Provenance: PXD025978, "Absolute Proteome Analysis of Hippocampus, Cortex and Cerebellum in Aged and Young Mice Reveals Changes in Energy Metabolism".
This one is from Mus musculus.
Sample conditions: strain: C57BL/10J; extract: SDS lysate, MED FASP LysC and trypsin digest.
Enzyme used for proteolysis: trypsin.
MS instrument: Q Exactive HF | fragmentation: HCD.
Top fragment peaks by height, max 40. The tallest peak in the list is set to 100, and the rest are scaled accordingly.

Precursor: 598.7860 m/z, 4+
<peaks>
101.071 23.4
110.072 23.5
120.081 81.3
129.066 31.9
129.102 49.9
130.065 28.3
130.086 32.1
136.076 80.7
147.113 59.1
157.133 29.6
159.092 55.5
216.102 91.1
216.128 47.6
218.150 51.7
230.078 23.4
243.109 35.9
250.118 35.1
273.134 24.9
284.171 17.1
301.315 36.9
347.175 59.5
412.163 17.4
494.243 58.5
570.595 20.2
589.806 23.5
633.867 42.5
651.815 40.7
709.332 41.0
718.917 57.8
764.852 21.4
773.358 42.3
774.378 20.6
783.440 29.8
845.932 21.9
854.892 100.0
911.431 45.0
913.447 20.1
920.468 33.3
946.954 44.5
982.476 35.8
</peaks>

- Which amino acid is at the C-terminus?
  K = lysine.

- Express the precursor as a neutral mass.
  2391.115 Da, the result of (m/z minus 1.00728) times 4.

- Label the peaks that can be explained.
  - y1+ +K, 147.113
- y2+ +C, 250.118
- y3+ +P, 347.175
- y4+ +F, 494.243
- y11++, 651.815
- y12++ +D, 709.332
- y13++ +Q, 773.358
- y14++ +Y, 854.892
- y15++ +I, 911.431
- y16++ +A, 946.954
- y17++ +A, 982.476
- b2+ +AG, 129.066
- b3+ +N, 243.109
- y1-H2O+, 129.102
- y1-NH3+, 130.086
- y13-NH3++, 764.852
- b4-NH3+, 412.163
- a2+, 101.071
- Imm-H, 110.072
- Imm-F, 120.081
- Imm-Y, 136.076
- Imm-W, 159.092

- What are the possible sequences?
  1. AGNWAAIYQDIRHEASDFPCK	high

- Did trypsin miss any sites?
  1: after R12.